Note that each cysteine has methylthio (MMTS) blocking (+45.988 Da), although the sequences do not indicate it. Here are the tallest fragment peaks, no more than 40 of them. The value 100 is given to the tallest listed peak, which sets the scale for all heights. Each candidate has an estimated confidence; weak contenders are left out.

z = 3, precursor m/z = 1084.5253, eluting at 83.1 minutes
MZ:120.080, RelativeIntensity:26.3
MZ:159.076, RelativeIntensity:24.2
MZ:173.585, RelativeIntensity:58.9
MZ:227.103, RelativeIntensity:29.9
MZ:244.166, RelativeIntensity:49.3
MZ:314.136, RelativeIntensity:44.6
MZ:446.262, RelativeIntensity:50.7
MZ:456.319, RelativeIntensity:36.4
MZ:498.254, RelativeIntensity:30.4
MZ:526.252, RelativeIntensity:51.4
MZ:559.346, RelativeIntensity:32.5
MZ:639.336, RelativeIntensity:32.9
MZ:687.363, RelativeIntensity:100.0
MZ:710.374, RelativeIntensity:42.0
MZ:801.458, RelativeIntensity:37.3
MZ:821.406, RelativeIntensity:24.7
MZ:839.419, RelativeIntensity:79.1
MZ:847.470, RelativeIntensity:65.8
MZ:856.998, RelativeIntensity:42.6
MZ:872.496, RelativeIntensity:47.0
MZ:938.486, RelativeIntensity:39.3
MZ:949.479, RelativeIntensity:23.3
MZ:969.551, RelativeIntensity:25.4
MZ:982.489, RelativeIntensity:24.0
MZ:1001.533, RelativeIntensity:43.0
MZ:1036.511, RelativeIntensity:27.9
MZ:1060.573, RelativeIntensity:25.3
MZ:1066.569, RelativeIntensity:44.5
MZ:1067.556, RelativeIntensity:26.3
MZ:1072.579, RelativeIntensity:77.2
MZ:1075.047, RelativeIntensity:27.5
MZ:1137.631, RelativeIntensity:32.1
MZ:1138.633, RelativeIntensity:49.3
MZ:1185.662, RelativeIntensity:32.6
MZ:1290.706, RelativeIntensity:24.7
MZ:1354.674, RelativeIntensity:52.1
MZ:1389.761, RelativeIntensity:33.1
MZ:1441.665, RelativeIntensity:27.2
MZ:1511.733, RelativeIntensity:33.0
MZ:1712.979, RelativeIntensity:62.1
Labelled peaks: 801.46 is y8, 872.50 is y9, 1001.53 is y10, 1072.58 is y11, 1185.66 is y12, 982.49 is y20(2+), 1354.67 is y26(2+), 159.08 is b2, 314.14 is int PES, 120.08 is F immonium
Peptide: SAAPESPGYQWLSDGSGVFEIAEASGVRPGTK selected as M+1 - very likely
Elemental formula: C143H216N38O49; Backbone bonds with an ion: 8 of 31; Organism: Mus musculus; Precursor neutral mass: 3250.554 Da (M+1 peak)

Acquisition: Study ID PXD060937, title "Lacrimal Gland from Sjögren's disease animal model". Derived from Mus musculus. The sample: material: lacrimal gland; strain: NOR/LtJ (NOD-derived); health: Sjögren's disease model (dry eye); time: 38 weeks of age; extract: urea lysate, S-Trap tryptic digest. Proteins were subjected to digestion with trypsin. Recorded with HCD fragmentation (instrument: Orbitrap Fusion ETD).